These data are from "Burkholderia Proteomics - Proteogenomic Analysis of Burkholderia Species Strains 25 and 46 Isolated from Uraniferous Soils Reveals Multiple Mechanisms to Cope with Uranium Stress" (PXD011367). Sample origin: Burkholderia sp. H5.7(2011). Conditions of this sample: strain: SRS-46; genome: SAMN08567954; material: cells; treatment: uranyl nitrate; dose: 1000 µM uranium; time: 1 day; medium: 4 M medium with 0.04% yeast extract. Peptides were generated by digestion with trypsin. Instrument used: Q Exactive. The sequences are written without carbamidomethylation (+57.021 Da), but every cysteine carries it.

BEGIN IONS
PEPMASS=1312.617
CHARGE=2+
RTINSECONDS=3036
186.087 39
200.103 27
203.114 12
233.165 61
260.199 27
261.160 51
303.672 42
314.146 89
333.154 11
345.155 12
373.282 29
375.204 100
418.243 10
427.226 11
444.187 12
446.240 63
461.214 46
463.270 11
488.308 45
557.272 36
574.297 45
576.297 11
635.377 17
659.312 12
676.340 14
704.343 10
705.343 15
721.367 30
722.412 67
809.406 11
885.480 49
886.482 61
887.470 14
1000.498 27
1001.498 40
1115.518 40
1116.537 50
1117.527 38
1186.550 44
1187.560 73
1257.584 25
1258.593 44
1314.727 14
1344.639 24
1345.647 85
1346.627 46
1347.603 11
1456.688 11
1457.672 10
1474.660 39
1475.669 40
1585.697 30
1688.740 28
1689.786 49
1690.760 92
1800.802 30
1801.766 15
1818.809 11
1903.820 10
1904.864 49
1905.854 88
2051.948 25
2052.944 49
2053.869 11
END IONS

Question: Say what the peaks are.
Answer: 375.204 is b3+ | 314.146 is internal NAQ | 722.412 is y6+ | 446.240 is b4+ | 233.165 is a2+ | 261.160 is b2+ | 885.480 is y7+ | 461.214 is internal NAQF | 574.297 is b5+ | 488.308 is y4+ | 1186.550 is y10+ | 1115.518 is y9+ | 557.272 is b5-NH3+ | 721.367 is b6+ | 373.282 is y3+ | 1688.740 is y15+ | 1000.498 is y8+ | 260.199 is y2+ | 1257.584 is y11+ | 1344.639 is y12+ | 635.377 is y5+ | 1903.820 is y17+ | 418.243 is a4+ | 704.343 is b6-NH3+

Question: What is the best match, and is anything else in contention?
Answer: FINAQFSQSQESAADDYSFDLLK
ID confidence: very strong

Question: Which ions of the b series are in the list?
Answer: b2, b3, b4, b5 and b6.

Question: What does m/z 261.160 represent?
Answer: m/z 261.160: b2+, the first 2 residues (FI), charge 1+.

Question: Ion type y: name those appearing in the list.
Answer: y2, y3, y4, y5, y6, y7, y8, y9, y10, y11, y12, y15 and y17.

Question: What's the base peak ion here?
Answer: m/z 375.204 represents b3+, namely the first 3 residues (FIN), charge 1+.